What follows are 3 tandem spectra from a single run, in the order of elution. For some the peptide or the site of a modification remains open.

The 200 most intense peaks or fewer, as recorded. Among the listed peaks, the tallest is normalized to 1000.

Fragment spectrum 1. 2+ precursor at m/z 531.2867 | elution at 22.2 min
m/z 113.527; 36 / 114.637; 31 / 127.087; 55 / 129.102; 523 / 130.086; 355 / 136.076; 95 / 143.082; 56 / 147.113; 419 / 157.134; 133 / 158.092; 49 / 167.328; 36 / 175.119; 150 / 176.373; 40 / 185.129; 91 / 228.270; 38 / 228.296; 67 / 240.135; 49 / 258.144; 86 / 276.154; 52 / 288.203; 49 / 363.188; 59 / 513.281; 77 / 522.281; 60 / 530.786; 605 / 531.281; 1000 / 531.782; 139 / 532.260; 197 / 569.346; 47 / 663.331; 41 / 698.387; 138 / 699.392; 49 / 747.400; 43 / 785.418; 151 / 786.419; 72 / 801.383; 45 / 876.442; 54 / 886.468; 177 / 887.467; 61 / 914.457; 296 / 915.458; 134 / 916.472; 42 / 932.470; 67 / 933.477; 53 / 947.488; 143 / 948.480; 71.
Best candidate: LAERVESEK isolated at M+1
Chance of being right: 99%
Could also be: n/a
Monoisotopic mass: 1059.5560 Da
Bond coverage: 7 of 8
Neutral mass: 1060.559 Da (M+1 peak)
Matched peaks: 129.10 y(1)-H2O+; 130.09 y(1)-NH3+; 147.11 y(1)+; 157.13 a(2)+; 185.13 b(2)+; 258.14 y(2)-H2O+; 276.15 y(2)+; 363.19 y(3)+; 530.79 p++; 569.35 b(5)+; 698.39 b(6)+; 699.39 b(6)+ iso1; 747.40 y(6)+; 785.42 b(7)+; 786.42 b(7)+ iso1; 876.44 y(7)+; 886.47 a(8)+; 887.47 a(8)+ iso1; 914.46 b(8)+; 915.46 b(8)+ iso1; 947.49 y(8)+

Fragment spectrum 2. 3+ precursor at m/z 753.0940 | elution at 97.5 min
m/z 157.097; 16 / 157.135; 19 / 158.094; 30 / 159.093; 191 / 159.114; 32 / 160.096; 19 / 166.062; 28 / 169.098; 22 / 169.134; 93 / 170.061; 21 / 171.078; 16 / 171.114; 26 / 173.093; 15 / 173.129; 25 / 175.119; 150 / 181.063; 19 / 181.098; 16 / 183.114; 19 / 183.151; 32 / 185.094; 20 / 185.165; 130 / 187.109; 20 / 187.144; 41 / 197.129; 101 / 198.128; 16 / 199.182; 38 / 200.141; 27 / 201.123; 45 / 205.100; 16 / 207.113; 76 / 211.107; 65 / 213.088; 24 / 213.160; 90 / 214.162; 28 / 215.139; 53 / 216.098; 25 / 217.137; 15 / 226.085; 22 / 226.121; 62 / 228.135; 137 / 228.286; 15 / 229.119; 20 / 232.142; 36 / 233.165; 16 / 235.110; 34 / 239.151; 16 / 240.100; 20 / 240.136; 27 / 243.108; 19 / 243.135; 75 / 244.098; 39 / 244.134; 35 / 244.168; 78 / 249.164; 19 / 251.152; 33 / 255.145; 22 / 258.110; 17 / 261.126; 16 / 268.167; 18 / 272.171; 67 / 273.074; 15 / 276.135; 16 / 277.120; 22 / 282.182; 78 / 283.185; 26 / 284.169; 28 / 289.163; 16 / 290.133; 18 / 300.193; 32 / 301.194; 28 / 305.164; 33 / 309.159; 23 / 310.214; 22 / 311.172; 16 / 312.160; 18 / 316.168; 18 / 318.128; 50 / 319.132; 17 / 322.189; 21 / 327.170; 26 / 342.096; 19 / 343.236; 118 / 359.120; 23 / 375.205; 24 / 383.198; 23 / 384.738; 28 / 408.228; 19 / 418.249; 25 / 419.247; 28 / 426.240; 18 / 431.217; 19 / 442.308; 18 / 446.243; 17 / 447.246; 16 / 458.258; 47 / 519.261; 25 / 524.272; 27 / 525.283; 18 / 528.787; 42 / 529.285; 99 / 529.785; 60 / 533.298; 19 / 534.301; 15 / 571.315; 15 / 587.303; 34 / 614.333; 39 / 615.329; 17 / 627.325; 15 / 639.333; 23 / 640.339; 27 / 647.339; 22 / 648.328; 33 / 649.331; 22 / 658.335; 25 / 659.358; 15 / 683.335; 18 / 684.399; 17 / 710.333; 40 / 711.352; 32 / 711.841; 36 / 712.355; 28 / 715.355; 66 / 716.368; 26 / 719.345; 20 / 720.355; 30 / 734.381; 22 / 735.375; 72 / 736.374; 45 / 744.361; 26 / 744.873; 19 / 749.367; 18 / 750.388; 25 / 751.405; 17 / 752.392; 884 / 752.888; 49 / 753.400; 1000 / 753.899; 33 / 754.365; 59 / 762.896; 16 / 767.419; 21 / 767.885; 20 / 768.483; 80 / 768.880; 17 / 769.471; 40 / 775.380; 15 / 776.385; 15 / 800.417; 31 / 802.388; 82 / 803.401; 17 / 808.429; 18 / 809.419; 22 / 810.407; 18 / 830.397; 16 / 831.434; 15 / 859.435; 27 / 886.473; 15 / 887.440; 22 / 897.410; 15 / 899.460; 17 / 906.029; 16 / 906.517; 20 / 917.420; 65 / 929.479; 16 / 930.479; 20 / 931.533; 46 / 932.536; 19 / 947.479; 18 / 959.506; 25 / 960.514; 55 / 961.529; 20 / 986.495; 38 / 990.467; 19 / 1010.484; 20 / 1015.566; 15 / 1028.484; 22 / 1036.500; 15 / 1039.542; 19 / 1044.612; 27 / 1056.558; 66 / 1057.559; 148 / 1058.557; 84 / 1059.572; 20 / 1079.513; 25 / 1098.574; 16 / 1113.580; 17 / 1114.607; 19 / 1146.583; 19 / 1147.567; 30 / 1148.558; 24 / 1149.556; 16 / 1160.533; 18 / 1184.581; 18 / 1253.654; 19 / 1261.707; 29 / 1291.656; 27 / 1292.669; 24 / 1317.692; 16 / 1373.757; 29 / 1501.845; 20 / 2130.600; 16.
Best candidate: VQFAPVIKDDVIYPQTVPVK isolated at M+1
Chance of being right: 80%
Could also be: n/a
Neutral mass: 2256.260 Da (M+1 peak)
Matched peaks: 200.14 a(2)+; 211.11 b(2)-NH3+; 228.14 b(2)+; 343.24 y(3)+; 375.21 b(3)+; 384.74 y(7)++; 418.25 a(4)+; 442.31 y(4)+; 446.24 b(4)+; 525.28 b(5)-H2O+; 906.03 y(16)++; 931.53 y(8)+; 932.54 y(8)+ iso1; 1044.61 y(9)+; 1373.76 y(12)+; 1501.85 y(13)+

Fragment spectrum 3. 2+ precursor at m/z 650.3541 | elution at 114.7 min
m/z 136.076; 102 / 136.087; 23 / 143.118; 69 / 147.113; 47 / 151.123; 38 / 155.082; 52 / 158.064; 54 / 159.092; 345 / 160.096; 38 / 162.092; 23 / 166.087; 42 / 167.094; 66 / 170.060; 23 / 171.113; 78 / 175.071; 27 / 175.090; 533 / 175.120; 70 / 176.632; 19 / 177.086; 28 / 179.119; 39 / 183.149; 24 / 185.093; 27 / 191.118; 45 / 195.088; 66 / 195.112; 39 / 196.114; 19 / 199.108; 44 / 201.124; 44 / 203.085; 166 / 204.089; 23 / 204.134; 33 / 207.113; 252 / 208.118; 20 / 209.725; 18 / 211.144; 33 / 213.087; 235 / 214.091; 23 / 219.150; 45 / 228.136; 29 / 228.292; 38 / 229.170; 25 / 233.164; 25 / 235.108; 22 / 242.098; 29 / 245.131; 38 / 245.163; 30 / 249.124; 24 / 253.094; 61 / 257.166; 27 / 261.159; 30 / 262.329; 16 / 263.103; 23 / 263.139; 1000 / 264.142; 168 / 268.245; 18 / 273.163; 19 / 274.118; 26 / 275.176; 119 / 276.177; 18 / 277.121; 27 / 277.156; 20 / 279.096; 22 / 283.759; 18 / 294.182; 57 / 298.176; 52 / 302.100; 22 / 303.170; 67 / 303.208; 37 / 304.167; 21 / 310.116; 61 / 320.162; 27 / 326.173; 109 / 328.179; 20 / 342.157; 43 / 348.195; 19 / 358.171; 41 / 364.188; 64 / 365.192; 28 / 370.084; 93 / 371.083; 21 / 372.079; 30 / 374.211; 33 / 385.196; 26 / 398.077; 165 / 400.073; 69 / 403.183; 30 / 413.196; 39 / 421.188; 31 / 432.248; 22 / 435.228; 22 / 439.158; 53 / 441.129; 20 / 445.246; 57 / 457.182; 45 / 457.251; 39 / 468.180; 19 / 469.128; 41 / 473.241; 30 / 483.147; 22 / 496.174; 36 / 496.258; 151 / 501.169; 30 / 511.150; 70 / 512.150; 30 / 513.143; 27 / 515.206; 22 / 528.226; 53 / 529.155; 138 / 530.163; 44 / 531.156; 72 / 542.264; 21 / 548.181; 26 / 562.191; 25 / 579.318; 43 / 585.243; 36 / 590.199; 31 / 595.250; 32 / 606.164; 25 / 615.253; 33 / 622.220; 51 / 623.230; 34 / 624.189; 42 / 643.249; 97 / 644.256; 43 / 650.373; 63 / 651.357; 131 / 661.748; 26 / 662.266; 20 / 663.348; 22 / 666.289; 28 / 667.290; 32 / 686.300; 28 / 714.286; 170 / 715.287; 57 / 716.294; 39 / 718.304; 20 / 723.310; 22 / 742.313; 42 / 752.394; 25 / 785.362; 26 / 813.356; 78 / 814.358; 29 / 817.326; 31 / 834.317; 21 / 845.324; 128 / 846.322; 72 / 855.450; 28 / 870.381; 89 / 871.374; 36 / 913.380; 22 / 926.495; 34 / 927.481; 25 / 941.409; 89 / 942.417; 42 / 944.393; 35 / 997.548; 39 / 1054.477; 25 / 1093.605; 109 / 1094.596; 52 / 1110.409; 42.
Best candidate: (ac)-LFAAYLFEVGK
Chance of being right: 40%
Could also be: n/a
Neutral mass: 1298.694 Da
Matched peaks: 136.08 imm(Y); 147.11 y(1)+; 204.13 y(2)+; 275.18 a(2)+; 276.18 a(2)+ iso1; 303.17 b(2)+; 303.21 y(3)+; 374.21 b(3)+; 432.25 y(4)+; 445.25 b(4)+; 579.32 y(5)+; 855.45 y(7)+; 926.50 y(8)+; 997.55 y(9)+

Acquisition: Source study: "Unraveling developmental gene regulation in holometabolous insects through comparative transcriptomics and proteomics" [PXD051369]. Organism of origin: Bombyx mori. Sample details: material: whole animal; time: egg, freshly laid (white); stage: egg. Proteolysis was carried out with trypsin. The measurements used Orbitrap Exploris 480 as the mass spectrometer and HCD for fragmentation.